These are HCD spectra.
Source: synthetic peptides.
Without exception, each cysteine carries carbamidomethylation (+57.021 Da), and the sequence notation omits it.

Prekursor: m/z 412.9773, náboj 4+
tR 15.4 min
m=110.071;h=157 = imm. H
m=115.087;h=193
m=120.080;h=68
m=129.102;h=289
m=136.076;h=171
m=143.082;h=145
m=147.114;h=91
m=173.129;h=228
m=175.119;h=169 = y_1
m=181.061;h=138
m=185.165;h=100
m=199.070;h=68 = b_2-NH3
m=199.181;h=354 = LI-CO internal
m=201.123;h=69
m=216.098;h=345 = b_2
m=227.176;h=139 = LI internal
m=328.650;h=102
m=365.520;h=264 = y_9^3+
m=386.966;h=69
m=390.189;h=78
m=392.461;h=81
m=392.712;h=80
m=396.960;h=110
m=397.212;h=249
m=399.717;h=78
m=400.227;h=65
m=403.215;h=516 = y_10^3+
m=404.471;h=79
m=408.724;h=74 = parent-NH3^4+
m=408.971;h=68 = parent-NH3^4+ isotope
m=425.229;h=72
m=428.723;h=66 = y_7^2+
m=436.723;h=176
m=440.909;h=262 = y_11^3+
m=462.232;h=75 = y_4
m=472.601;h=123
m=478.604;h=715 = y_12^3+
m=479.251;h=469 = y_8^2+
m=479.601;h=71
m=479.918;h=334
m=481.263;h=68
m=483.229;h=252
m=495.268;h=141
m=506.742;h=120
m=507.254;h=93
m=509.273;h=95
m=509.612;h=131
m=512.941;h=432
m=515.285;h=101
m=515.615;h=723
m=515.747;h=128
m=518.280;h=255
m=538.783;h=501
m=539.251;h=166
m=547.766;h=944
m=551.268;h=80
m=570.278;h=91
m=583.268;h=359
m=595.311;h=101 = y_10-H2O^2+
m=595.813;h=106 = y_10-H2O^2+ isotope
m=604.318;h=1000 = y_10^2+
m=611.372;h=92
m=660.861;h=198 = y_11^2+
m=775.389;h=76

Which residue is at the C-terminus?
Arginine, i.e. R.

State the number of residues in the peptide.
It has 14 residues.

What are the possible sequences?
SQLILHTRTHTGER (99%)